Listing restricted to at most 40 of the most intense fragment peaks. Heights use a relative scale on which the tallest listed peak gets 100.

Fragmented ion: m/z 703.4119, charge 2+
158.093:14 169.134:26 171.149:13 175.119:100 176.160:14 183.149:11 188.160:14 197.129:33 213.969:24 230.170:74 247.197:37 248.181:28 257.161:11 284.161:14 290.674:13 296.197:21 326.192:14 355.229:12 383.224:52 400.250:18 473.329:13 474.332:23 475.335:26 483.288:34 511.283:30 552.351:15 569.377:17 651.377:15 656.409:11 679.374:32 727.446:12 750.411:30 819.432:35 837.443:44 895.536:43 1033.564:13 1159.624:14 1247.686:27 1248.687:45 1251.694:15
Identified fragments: y1+ = 175.119; whole tag = 230.170; b1+ = 383.224; b6+ = 837.443; y9+ = 895.536; b6-H2O+ = 819.432; a2+ = 483.288; int PV = 197.129; b4+ = 679.374; b5+ = 750.411; b2+ = 511.283; int PV-CO = 169.134; int PVV = 296.197; y5+ = 569.377; a4+ = 651.377; y5-NH3+ = 552.351; int SPV = 284.161; y1-NH3+ = 158.093; b8+ = 1033.564; a1+ = 355.229; y7+ = 727.446; y2-NH3+ = 257.161; y6+ = 656.409
Best match: [TMT6plex]-H[Oxidation]QPAASPVVVR
Est. probability: 0.90
Elemental formula: C59[13C]4H105N18[15N]O17
Monoisotopic mass: 1404.8040 Da
Intensity explained: 66%
Backbone bonds with an ion: 7 of 10
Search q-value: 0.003
Protein match: Myelin-associated oligodendrocyte basic protein (Mobp, Q9D2P8)
Protein positions: 80-90
Measured neutral mass: 1404.809 Da
Stretches of unproven order: P3-A4, P7-V8

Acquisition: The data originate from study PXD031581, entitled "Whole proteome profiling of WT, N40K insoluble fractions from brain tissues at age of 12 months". The material is from Mus musculus. Insoluble proteome of hippocampus from 12-month-old wild-type and N40K transgenic mice (splicing-related Alzheimer's disease model) was profiled to find protein changes in insoluble fractions. Samples were TMT-multiplexed and fractionated by basic pH reverse-phase chromatography before LC-MS/MS. The peptides come from proteins digested with trypsin. Spectra from Q Exactive HF, fragmentation method HCD.